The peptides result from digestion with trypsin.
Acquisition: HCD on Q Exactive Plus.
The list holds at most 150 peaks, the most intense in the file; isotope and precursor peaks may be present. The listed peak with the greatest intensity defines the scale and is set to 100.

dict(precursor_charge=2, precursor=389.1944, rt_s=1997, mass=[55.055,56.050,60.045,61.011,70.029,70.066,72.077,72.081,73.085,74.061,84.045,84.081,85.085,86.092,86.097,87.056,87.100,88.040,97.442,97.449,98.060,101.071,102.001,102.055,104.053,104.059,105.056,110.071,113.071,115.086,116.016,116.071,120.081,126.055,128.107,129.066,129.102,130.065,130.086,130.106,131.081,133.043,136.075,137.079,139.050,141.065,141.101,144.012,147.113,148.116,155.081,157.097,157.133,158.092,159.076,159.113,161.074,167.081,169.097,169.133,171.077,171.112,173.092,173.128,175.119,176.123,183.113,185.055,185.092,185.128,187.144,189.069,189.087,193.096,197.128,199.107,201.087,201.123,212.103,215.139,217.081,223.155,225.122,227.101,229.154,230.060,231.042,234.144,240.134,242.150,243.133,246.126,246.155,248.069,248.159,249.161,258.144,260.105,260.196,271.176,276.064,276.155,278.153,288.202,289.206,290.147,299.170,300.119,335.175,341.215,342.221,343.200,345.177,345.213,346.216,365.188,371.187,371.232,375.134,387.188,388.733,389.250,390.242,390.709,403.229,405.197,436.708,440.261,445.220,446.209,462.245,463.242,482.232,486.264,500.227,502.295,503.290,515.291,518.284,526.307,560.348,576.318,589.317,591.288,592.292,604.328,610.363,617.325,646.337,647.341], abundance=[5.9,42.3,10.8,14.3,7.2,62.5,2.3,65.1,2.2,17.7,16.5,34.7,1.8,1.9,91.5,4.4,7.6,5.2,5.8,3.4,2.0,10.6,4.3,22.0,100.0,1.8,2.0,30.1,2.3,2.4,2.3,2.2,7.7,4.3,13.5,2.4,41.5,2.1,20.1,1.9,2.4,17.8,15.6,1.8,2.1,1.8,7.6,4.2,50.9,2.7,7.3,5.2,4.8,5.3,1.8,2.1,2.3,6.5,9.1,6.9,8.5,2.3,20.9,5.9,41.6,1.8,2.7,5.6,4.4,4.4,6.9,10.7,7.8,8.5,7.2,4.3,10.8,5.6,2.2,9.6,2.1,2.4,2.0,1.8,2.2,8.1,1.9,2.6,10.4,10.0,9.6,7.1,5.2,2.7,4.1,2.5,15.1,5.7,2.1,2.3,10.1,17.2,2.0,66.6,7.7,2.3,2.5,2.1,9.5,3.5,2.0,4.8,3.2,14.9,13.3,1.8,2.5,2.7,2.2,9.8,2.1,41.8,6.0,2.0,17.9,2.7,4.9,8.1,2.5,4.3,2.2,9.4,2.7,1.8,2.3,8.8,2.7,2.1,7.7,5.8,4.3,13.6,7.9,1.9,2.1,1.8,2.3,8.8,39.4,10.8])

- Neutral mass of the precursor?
  776.374 Da, the result of (m/z minus 1.00728) times 2.

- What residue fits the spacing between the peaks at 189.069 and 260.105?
  Delta = 71.036; match: alanine (A) (residue mass 71.037).

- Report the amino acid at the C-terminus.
  It is lysine (K).

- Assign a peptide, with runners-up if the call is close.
  - MGALEEK	very strong, 99%

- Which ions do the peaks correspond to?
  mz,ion
84.045,imm(E-H2O)
84.081,imm(K-NH3)
85.085,imm(K-NH3) iso1
86.097,imm(L/I)
87.100,imm(L/I) iso1
102.055,imm(E)
104.053,imm(M)
105.056,imm(M) iso1
129.102,y1-H2O+
130.086,y1-NH3+
130.106,y1-H2O+ iso1
147.113,y1+
148.116,y1+ iso1
161.074,a2+
189.069,b2+
242.150,int GAL
258.144,y2-H2O+
260.105,b3+
276.155,y2+
387.188,y3-H2O+
405.197,y3+
518.284,y4+
589.317,y5+
646.337,y6+
647.341,y6+ iso1

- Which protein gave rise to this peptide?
  Liprin-alpha-3 (Ppfia3, P60469), residues 453 to 459.

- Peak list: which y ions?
  y1, y2, y3, y4, y5 and y6.

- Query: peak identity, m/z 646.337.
  Peak at m/z 646.337, assigned y6+: the last 6 residues (GALEEK), charge 1+.

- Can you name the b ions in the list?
  b2 and b3.